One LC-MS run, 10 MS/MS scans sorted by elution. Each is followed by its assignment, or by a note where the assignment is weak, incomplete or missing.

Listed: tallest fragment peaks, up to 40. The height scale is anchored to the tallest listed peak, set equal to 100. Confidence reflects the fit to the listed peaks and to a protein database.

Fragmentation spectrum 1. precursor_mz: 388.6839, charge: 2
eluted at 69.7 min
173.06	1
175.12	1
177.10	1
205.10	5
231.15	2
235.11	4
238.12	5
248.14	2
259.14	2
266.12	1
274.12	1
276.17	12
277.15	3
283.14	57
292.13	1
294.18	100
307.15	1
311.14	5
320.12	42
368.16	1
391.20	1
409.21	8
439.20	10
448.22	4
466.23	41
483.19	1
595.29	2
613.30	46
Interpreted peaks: no ion series assigned
Plausible peptides: unidentified
Measured neutral mass: 775.353 Da

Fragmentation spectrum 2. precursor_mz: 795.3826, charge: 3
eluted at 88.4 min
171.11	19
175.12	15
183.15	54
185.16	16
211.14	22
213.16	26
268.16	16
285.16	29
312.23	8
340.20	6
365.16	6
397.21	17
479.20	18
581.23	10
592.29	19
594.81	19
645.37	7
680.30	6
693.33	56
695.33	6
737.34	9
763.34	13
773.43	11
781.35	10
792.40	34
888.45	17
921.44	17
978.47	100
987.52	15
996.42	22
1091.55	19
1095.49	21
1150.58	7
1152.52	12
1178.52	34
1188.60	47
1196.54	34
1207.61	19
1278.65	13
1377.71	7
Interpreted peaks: no ion series assigned
Plausible peptides: none found
Measured neutral mass: 2383.126 Da
Several fragments fit a peptide of similar m/z: LVVAGYVDQGGSGIVR, 2+, precursor 795.44. Ions: y1 at 175.12 | b2 at 213.16 | b3 at 312.23 | y7 at 645.37 | y8 at 773.43 | y9 at 888.45 | y10 at 987.52 | y11 at 1150.58 | y12 at 1207.61 | y13 at 1278.65 | y14 at 1377.71

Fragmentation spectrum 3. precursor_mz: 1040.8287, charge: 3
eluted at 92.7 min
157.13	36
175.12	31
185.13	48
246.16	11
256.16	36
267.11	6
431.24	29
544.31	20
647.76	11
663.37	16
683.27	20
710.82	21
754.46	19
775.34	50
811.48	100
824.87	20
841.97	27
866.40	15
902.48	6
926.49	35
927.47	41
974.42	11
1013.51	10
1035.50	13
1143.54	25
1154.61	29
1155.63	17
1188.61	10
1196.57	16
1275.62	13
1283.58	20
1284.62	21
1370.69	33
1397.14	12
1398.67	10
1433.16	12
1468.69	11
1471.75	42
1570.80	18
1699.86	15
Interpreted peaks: no ion series assigned
Plausible peptides: no reliable match
Measured neutral mass: 3119.464 Da

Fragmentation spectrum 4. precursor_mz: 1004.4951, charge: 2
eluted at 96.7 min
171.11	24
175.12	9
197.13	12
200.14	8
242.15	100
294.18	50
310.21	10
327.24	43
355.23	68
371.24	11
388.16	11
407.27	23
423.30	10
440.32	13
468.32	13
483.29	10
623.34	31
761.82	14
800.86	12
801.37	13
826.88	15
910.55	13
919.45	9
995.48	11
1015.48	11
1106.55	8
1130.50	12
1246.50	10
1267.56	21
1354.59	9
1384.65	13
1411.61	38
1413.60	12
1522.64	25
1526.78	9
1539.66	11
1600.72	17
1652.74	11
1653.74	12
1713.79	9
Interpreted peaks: no ion series assigned
Plausible peptides: no peptide assigned
Measured neutral mass: 2006.976 Da
Several fragments fit a peptide of similar m/z: IGALLQGSHDNYDTDLFK, 2+, precursor 1003.99. Ions: b2 at 171.11 | b3 at 242.15 | y2 at 294.18 | b4 at 355.23 | y3 at 407.27 | b5 at 468.32 | y5 at 623.34 | y8 at 1015.48 | y9 at 1130.50 | y10 at 1267.56 | y11 at 1354.59 | b13 at 1384.65 | y12 at 1411.61 | b15 at 1600.72

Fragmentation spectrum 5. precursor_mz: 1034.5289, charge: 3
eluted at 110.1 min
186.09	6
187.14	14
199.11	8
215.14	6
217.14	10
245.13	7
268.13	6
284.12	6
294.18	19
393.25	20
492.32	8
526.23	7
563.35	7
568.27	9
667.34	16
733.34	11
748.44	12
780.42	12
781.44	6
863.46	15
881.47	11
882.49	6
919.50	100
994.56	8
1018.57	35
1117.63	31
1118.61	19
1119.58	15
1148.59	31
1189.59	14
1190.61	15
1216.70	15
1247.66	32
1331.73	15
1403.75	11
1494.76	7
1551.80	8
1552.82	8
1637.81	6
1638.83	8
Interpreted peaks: no ion series assigned
Plausible peptides: unidentified
Measured neutral mass: 3100.565 Da
Several fragments fit a peptide of similar m/z: MLAGGSGYDVVVPTGTFLQR, 2+, precursor 1034.53. Ions: b2 at 245.13 | y8 at 919.50 | y9 at 1018.57 | y10 at 1117.63 | y11 at 1216.70 | y12 at 1331.73

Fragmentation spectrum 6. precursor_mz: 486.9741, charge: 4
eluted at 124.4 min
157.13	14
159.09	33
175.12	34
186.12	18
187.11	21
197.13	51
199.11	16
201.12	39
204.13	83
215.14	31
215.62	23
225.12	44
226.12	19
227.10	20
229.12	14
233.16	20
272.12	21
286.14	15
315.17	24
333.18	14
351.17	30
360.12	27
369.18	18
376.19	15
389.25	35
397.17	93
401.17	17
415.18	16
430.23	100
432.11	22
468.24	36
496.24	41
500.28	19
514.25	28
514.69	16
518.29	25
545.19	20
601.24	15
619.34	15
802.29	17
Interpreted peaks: no ion series assigned
Plausible peptides: none found
Measured neutral mass: 1943.867 Da

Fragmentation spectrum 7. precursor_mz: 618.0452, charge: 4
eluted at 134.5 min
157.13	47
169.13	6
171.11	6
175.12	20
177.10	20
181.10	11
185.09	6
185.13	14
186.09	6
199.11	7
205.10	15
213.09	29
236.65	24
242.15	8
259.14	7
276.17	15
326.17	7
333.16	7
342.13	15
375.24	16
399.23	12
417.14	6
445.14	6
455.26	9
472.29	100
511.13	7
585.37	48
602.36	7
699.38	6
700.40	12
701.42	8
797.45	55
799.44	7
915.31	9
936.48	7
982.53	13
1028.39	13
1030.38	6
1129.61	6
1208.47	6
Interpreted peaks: no ion series assigned
Plausible peptides: not identified
Measured neutral mass: 2468.152 Da

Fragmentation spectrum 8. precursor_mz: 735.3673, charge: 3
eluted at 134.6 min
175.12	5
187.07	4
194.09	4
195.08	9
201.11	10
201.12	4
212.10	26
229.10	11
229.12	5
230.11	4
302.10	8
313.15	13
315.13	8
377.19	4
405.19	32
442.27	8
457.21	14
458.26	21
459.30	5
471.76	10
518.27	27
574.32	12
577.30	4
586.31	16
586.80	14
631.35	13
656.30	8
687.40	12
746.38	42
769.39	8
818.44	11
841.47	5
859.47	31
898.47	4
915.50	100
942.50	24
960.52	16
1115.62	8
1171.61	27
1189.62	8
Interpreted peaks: no ion series assigned
Plausible peptides: unassigned
Measured neutral mass: 2203.080 Da

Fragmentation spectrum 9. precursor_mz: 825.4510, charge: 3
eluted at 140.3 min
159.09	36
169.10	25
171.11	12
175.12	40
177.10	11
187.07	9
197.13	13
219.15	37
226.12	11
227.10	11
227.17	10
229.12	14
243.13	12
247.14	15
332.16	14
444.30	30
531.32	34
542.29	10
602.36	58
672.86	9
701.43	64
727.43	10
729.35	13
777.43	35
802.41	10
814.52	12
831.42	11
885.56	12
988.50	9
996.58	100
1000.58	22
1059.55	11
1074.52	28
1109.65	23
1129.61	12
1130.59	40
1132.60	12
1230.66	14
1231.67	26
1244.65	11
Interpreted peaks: no ion series assigned
Plausible peptides: no peptide assigned
Measured neutral mass: 2473.331 Da
Several fragments fit a peptide of similar m/z: FVEAGKLDGAAAITEDALVASGLVR, 3+, precursor 825.12. Ions: y1 at 175.12 | b2 at 247.14 | y4 at 444.30 | y5 at 531.32 | y6 at 602.36 | y7 at 701.43 | y8 at 814.52 | y10 at 1000.58 | b11 at 1059.55 | y12 at 1230.66

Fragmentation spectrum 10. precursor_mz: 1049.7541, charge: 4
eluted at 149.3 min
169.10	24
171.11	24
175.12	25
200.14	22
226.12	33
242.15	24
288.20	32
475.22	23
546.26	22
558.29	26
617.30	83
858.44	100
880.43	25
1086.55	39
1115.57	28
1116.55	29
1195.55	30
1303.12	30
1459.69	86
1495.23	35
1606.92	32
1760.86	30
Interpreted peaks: no ion series assigned
Plausible peptides: none found
Measured neutral mass: 4194.987 Da

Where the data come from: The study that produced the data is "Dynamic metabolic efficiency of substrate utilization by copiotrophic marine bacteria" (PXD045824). Organisms in this study: Alteromonas macleodii and Ruegeria pomeroyi DSS-3. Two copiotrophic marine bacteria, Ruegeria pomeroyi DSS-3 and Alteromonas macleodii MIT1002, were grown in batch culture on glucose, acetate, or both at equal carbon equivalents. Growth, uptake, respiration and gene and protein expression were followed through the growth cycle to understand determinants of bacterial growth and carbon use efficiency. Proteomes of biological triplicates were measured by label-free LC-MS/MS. Recorded for this sample: strain: DSS-3; material: cells; medium: acetate. Protein digestion was performed with trypsin. Measurements were performed with Orbitrap Fusion as the instrument.